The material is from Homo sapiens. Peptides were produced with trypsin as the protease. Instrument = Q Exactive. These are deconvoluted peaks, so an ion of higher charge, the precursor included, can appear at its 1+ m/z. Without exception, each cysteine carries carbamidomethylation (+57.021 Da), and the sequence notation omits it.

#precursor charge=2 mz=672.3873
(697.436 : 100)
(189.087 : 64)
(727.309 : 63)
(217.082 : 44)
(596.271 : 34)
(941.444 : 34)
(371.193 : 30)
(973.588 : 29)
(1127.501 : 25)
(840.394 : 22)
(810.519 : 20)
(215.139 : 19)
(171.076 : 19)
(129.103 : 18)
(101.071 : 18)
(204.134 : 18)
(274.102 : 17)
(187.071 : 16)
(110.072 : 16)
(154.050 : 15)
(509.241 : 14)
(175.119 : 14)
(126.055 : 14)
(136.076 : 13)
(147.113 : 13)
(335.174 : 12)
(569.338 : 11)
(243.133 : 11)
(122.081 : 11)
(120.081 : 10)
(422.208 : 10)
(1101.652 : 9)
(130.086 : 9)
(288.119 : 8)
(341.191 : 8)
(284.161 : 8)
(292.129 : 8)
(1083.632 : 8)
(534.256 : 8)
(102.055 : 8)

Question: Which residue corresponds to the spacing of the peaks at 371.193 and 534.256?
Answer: The observed gap, 163.063, agrees with the residue mass of tyrosine (Y), 163.063.

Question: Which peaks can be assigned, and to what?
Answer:
ion	m/z
y1 +K	147.113
y6	697.436
y7 +I	810.519
y8 +Y	973.588
b2 +LE	243.133
b3 +Q	371.193
b4 +Y	534.256
y1-H2O	129.103
y1-NH3	130.086
y9-H2O	1083.632
a2	215.139
int(PSR)	341.191
Q immonium	101.071
E immonium	102.055
Y immonium	136.076

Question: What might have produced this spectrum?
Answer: LEQYIPSRPLK (near certain, 99%)

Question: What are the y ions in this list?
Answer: y1, y6, y7 and y8.

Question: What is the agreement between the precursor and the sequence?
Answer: Calculated m/z 672.3877 implies an error of -0.6 ppm.

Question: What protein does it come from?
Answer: Choline/ethanolamine kinase (CHKB, Q9Y259), residues 144 to 154.

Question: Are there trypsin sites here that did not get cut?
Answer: No missed sites.